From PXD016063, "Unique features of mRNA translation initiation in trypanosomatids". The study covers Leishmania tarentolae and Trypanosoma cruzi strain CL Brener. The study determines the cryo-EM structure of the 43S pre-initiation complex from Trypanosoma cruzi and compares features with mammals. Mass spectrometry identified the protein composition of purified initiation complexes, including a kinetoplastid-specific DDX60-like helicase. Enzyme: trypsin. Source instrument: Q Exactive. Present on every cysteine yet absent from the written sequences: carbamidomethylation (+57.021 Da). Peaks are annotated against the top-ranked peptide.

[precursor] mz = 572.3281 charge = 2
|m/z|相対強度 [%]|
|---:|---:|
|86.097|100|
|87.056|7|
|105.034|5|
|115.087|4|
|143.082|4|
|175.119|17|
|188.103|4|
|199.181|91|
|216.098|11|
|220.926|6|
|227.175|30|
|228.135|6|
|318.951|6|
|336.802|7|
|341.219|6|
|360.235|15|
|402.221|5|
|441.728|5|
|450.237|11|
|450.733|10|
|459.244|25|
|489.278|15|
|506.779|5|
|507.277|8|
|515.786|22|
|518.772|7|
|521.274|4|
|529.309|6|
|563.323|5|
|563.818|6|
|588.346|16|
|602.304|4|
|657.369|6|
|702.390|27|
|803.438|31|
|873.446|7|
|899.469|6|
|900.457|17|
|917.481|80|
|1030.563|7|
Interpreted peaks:
| m/z | ion |
|---|---|
| 175.119 | y1 +R |
| 360.235 | y3 +GK |
| 489.278 | y4 +E |
| 588.346 | y5 +V |
| 702.390 | y6 +N |
| 803.438 | y7 +T |
| 402.221 | y7^2+ |
| 917.481 | y8 +N |
| 459.244 | y8^2+ |
| 1030.563 | y9 +L |
| 515.786 | y9^2+ |
| 227.175 | b2 +LL |
| 341.219 | b3 +N |
| 899.469 | y8-H2O |
| 900.457 | y8-NH3 |
| 450.237 | y8-H2O^2+ |
| 450.733 | y8-NH3^2+ |
| 506.779 | y9-H2O^2+ |
| 507.277 | y9-NH3^2+ |
| 199.181 | a2 |
| 563.323 | p-H2O^2+ |
| 563.818 | p-NH3^2+ |
| 188.103 | internal NT-CO |
| 216.098 | internal NT |
| 228.135 | internal LN |
| 86.097 | immonium L/I |
| 87.056 | immonium N |
Best hit: LLNTNVEGKR
How sure: 99%
Mods: none; Molecular formula: C48H86N16O16; Precursor error: +0.8 ppm; Explained intensity: 89%; Bond coverage: 8 of 9; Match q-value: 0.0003; Stretches of unproven order: G8-K9